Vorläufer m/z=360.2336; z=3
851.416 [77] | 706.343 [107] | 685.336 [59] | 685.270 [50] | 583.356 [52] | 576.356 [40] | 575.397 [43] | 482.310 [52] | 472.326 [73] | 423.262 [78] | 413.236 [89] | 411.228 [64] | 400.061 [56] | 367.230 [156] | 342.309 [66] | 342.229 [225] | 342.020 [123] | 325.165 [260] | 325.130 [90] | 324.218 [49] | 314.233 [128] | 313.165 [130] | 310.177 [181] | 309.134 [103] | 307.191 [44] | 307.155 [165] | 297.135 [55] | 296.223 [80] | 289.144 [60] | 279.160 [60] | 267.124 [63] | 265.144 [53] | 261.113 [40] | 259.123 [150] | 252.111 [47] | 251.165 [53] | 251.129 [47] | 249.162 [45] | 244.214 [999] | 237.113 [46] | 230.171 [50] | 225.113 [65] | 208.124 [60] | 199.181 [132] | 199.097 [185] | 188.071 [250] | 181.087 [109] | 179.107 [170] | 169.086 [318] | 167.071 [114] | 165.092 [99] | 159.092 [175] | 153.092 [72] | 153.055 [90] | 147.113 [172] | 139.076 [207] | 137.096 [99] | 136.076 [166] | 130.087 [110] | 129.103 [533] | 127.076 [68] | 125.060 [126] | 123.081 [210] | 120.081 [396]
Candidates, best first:
- KLISTLIYK	0.90
Calculated mass: 1077.6798 Da
Mass error: -0.8 ppm
Matched intensity: 15%
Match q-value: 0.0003
Source protein: Exportin-1 (XPO1, O14980)
Taxon: Homo sapiens
Neutral mass: 1077.679 Da
Annotated peaks:
* 147.113 = y1
* 310.177 = y2
* 423.262 = y3
* 129.103 = y1-18
* 130.087 = y1-17
* 136.076 = imm(Y)

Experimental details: The sample under study is from Homo sapiens. Sample details: material: lung tumor tissue; clinical group: non-small cell lung carcinoma; extract: MHC class I immunoprecipitation (W6/32), eluted peptides. Proteolytic digestion was not part of the sample preparation. Spectrometer: orbitrap.